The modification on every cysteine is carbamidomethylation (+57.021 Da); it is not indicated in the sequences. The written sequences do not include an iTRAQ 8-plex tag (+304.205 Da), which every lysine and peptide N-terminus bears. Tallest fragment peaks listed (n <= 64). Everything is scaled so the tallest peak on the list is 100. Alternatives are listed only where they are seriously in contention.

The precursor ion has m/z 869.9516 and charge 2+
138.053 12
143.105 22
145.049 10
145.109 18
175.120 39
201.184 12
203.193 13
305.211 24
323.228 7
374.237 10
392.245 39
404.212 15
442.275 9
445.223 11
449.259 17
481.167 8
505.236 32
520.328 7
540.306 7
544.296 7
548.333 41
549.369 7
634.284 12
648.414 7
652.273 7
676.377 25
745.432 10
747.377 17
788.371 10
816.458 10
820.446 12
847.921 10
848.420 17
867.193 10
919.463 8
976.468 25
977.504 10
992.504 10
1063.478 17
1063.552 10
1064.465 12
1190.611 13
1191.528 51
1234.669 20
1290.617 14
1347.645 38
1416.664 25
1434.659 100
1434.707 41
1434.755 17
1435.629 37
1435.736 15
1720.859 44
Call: SGVQSGATLETGGDR
Estimated probability: 99%
Other possibilities: none
Modified residues: only the fixed ones
Chemical formula: C63[13C]7H119N22[15N]O28
Error: +5.0 ppm
Bond coverage: 10 of 14
Order not shown by the fragments: Q4-S5, T11-D14
Identified fragments:
175.120,y1
505.236,y5
634.284,y6
747.377,y7
848.420,y8
919.463,y9
976.468,y10
1290.617,y13
1347.645,y14
392.245,b1
449.259,b2
548.333,b3
820.446,b6
1234.669,b10
305.211,intact tag

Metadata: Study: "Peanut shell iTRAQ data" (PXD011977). The biological source of the sample is Arachis hypogaea. Conditions of this sample: run type: fraction series; material: shell; extract: high-pH reversed-phase peptide fraction; itraq channels: mixed treatment conditions. Proteins were cut into peptides with trypsin. Mass spectrometer used: TripleTOF 5600.